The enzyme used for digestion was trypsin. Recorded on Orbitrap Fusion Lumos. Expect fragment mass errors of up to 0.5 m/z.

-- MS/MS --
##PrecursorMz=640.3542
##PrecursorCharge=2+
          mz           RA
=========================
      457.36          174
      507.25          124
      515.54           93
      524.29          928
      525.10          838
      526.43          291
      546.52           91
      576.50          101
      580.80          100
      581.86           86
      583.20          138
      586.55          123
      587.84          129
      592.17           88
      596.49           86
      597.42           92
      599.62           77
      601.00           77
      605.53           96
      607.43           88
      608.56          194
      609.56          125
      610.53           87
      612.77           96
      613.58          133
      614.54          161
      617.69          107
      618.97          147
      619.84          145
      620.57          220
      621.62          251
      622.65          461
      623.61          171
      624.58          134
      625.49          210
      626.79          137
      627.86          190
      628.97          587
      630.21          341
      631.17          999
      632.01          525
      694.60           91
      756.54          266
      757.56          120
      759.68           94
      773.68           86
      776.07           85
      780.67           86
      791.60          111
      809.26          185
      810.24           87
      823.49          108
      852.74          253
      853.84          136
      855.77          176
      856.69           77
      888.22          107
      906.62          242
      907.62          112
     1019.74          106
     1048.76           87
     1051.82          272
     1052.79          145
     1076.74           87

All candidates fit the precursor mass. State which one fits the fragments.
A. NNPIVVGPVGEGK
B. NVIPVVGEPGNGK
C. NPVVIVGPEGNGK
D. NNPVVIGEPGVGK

Candidate D.

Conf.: 99%
Peak annotations: 457.36 [y5], 507.25 [b5-NH3], 524.29 [b5], 586.55 [y6], 631.17 [precursor-H2O 2+], 694.60 [b7], 756.54 [y8], 757.56 [y8 isotope], 823.49 [b8], 855.77 [y9], 856.69 [y9 isotope], 1051.82 [y11], 1052.79 [y11 isotope], 1076.74 [b11]